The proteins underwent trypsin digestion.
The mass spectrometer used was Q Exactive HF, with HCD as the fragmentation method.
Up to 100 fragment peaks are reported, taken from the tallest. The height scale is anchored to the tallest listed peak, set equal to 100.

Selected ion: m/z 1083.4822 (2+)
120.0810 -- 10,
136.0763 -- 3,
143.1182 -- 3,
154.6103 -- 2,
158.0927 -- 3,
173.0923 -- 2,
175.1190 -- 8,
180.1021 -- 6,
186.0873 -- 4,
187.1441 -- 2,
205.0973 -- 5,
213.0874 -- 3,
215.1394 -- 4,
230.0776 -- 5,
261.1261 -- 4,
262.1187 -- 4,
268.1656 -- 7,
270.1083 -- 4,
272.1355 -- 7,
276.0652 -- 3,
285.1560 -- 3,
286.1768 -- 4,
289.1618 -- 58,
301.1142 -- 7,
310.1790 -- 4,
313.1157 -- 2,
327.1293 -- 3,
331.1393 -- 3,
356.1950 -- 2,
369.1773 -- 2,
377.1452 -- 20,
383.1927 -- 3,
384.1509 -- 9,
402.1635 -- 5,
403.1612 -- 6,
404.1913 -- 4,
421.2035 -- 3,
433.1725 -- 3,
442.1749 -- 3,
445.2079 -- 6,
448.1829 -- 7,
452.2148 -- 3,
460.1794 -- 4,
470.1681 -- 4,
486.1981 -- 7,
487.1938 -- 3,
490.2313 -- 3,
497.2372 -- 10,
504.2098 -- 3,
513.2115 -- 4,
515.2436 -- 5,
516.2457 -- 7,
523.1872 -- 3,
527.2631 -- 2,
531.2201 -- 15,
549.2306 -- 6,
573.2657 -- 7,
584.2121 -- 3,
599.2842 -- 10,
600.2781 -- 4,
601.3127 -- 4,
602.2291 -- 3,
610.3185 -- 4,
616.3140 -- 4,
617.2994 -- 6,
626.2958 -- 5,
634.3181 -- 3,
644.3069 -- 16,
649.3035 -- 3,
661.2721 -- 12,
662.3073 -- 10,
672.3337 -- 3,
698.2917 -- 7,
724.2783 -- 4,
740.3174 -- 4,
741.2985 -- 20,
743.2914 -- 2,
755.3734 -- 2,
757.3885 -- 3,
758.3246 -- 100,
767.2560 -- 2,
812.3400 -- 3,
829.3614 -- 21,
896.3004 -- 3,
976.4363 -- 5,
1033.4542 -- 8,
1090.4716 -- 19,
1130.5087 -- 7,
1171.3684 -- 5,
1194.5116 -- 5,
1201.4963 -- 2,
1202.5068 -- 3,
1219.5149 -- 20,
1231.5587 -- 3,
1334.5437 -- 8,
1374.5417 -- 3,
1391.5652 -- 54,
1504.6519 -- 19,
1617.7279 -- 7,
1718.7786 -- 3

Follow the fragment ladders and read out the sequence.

The precursor m/z of 1083.4822 at charge 2+ translates to a neutral mass of 2164.950 Da.

We read the y series from the C-terminus, starting from water plus a proton (19.018):
y1 175.1190: +156.1012 = R
y2 289.1618: +114.0428 = N
y3 404.1913: +115.0295 = D
y5 661.2721: +257.0808 = a gap consistent with C(+57.02) + P
y6 758.3246: +97.0525 = P
y7 829.3614: +71.0368 = A
y8 976.4363: +147.0749 = F
y9 1033.4542: +57.0179 = G
y10 1090.4716: +57.0174 = G
y11 1219.5149: +129.0433 = E
y12 1334.5437: +115.0288 = D
y13 1391.5652: +57.0215 = G
y14 1504.6519: +113.0867 = L/I
y15 1617.7279: +113.0760 = L/I
y16 1718.7786: +101.0507 = T
What remains between the final y ion and the whole peptide (MH+)? 447.18 = an unread stretch

Start at 1.007 (a proton) and follow the b series from the N-terminus:
b2 205.0973: +204.0900 = a gap consistent with F + G
b3 262.1187: +57.0214 = G
b4 377.1452: +115.0265 = D
b5 448.1829: +71.0377 = A
b6 549.2306: +101.0477 = T

Partial sequence: [gap 204.0900]GDATLLGDEGGFAP[gap 257.0808]DNR. Leu and Ile weigh the same, so both are written L.

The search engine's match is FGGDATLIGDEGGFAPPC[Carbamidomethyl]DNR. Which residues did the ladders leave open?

The gap of 204.0900 is FG, calculated 204.090.
The gap of 257.0808 is PC[Carbamidomethyl], calculated 257.083.
Whole peptide: calculated 2164.948 Da, measured 2164.950.

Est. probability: 99%
What each peak is:
758.32  y6
289.16  y2
1391.57  y13
829.36  y7
1219.51  y11
741.30  y6-NH3
377.15  b4
1090.47  y10
1504.65  y14
644.31  b7-H2O
531.22  b6-H2O
661.27  y5
120.08  Imm-F
175.12  y1
1033.45  y9
1334.54  y12
268.17  internal ATL-H2O
1617.73  y15
448.18  b5
301.11  internal GGDA
272.14  y2-NH3
549.23  b6
976.44  y8
205.10  b2
230.08  internal DN
740.32  y6-H2O
215.14  internal TL
286.18  internal ATL
404.19  y3
262.12  b3
470.17  internal PPC[Carbamidomethyl]D
584.21  internal PPC[Carbamidomethyl]DN
158.09  y1-NH3
276.07  internal C[Carbamidomethyl]D
1718.78  y16
812.34  y7-NH3
1374.54  y13-NH3
757.39  b8-H2O
1202.51  y11-H2O M+1
1201.50  y11-H2O
173.09  internal AT
187.14  internal TL-CO